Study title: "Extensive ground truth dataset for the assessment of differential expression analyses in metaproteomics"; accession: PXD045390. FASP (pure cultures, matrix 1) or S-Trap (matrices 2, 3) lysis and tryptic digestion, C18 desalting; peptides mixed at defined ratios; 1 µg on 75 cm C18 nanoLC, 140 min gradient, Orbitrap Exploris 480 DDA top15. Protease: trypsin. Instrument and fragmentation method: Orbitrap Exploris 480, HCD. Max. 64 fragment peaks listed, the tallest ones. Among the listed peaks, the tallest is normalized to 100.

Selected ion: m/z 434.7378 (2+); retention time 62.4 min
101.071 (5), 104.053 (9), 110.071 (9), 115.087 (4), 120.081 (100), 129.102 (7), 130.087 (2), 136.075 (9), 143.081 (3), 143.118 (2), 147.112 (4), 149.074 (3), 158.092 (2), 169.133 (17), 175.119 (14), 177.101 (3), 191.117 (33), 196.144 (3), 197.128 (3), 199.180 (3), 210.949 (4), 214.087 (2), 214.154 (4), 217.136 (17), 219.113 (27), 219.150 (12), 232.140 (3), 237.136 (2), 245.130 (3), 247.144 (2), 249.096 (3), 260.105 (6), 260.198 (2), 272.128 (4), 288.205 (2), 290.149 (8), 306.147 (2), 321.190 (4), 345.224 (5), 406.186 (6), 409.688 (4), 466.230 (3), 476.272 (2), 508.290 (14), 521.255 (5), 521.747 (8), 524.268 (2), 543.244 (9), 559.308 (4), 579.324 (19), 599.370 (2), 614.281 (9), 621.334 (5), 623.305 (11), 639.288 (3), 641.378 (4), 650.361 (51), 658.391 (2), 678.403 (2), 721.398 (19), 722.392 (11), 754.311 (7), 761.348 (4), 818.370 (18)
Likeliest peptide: FAAAYLGR
Match confidence: secure
PTMs: none
Calculated monoisotopic mass: 867.4603 Da
Intensity explained: 55%
Peaks accounted for: internal-AA-CO (115.087), imm(F) (120.081), imm(Y) (136.075), internal-AA (143.081), y1-NH3 (158.092), y1 (175.119), a2 (191.117), b2 (219.113), y2 (232.140), b3 (290.149), internal-AAY (306.147), y3 (345.224), y4 (508.290), y5 (579.324), y6 (650.361), y7 (721.398)
Looks chimeric with: IMQLGFAHAC(cam)R, charge 3, m/z 435.22; its peaks: b2 (245.130), y3 (406.186), y4 (543.244), y5 (614.281), y6 (761.348), y7 (818.370)